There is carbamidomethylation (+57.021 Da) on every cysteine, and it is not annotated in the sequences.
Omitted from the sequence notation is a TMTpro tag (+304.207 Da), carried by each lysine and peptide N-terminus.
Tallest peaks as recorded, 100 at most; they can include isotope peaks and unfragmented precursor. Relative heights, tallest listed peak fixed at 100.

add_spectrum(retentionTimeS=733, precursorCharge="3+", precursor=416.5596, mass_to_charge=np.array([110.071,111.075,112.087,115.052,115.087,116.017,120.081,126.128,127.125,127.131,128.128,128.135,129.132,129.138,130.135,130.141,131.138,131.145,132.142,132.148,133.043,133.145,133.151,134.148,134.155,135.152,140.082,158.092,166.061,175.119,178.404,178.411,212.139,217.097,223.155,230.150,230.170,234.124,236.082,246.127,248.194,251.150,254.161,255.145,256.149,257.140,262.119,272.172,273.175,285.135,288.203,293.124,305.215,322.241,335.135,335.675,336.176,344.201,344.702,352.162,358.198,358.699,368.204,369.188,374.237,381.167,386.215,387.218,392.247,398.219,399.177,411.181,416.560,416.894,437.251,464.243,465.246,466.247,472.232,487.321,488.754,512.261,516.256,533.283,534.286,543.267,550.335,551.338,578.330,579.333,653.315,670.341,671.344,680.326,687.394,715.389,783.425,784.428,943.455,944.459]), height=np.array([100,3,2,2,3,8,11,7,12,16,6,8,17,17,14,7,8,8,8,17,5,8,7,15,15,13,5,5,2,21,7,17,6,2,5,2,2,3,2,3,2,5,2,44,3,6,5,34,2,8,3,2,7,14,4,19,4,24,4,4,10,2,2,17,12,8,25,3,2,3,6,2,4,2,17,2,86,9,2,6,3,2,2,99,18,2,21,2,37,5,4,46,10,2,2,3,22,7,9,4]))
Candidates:
1. CLHFNPR - 99%
Monoisotopic mass: 1246.6566 Da; Matched intensity: 85%; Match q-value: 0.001; Protein: Galectin-1 (LGALS1, P09382); Neutral mass: 1246.657 Da; Order taken from the database: none
Peak identities: Imm-H = 110.07 | y4 = 533.28 | b1 = 465.25 | y5 = 670.34 | y2-NH3 = 255.15 | b2 = 578.33 | y2 = 272.17 | y3 = 386.22 | y6 = 783.43 | a2 = 550.34 | y1 = 175.12 | y5++ = 335.68 | y4 M+1 = 534.29 | reporter = 132.15 | a1 = 437.25 | y3-NH3 = 369.19 | reporter = 129.13 | reporter = 129.14 | reporter = 127.13 | reporter = 134.15 | reporter = 134.16 | reporter = 130.14 | reporter = 135.15 | reporter = 127.13 | Imm-F = 120.08 | y5 M+1 = 671.34 | b3++ = 358.20 | b1 M+1 = 466.25 | internal HF = 285.14 | reporter = 131.14 | reporter = 131.15 | reporter = 133.15 | reporter = 128.14 | reporter = 132.14 | reporter = 130.14 | reporter = 133.15 | intact tag = 305.22 | reporter = 126.13 | y6 M+1 = 784.43 | internal HFN = 399.18 | internal HF-CO = 257.14 | reporter = 128.13 | b2 M+1 = 579.33 | Imm-C(cam) = 133.04 | internal LH = 251.15 | internal FN = 262.12 | y1-NH3 = 158.09 | internal LH-CO = 223.16 | y5-NH3 = 653.32 | y5++ M+1 = 336.18 | precursor+++ = 416.56 | internal FN-CO = 234.12 | Imm-H M+1 = 111.08 | y2-NH3 M+1 = 256.15 | y3 M+1 = 387.22 | b5++ = 488.75 | internal LHF = 398.22 | b3 = 715.39 | a2 M+1 = 551.34 | y2 M+1 = 273.18 | y2-H2O = 254.16 | b3++ M+1 = 358.70 | internal LHFN = 512.26 | y3-H2O = 368.20 | y4-NH3 = 516.26 | precursor+++ M+1 = 416.89 | a3 = 687.39 | Imm-R-NH3 = 112.09

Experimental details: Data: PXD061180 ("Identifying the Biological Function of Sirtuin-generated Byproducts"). The origin of the sample is Homo sapiens. The sample: strain: HCT116; material: cell lysate; extract: soluble fraction after 48-58 °C heat gradient; multiplexed treatments: water control, O-acetyl-ADP-ribose, ADP-ribose, nicotinamide, NAD, AMP (1 mM each). Enzyme used for proteolysis: trypsin. Precursors were fragmented using HCD; instrument: Orbitrap Fusion Lumos.